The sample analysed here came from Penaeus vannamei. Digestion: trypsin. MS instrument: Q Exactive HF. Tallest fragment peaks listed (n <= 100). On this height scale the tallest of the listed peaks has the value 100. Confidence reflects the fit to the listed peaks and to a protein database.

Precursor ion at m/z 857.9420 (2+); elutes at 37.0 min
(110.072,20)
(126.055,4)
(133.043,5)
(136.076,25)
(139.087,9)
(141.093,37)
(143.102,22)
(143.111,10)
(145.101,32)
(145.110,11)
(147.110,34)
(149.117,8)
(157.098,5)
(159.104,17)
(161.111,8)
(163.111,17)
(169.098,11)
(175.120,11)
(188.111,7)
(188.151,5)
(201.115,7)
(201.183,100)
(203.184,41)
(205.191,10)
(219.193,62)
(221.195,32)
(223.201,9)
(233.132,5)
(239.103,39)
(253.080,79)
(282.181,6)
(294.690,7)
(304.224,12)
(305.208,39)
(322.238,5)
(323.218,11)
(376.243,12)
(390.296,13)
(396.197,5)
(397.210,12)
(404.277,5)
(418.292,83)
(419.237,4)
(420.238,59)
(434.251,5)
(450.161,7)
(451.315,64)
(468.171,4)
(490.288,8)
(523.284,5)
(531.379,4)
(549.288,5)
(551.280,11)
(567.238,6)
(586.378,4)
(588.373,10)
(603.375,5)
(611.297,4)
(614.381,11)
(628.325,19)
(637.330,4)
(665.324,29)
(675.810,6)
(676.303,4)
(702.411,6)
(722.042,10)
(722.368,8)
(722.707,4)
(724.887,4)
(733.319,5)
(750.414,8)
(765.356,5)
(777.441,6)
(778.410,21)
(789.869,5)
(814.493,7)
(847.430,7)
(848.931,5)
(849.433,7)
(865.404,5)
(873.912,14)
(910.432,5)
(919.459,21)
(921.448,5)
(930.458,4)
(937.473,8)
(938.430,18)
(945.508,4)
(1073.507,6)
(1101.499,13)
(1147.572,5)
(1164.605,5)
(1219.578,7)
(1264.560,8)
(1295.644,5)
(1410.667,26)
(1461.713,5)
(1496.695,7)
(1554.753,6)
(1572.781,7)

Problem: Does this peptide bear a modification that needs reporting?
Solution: Yes, the peptide has an iTRAQ 8-plex tag on the N-terminus, carbamidomethylation on C5 and an iTRAQ 8-plex tag on K8.

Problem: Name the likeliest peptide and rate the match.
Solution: [iTRAQ8plex]-DMNLC[Carbamidomethyl]YYK[iTRAQ8plex]
Estimated confidence: 99%

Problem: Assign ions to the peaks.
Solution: 133.043: immonium C(cam); 136.076: immonium Y; 420.238: b1; 451.315: y1; 523.284: a2; 551.280: b2; 614.381: y2; 637.330: a3; 665.324: b3; 750.414: a4; 777.441: y3; 778.410: b4; 848.931: parent-H2O++; 849.433: parent-NH3++; 919.459: y4-H2O; 937.473: y4; 938.430: b5; 1073.507: a6; 1101.499: b6; 1147.572: y6-NH3; 1164.605: y6; 1264.560: b7; 1295.644: y7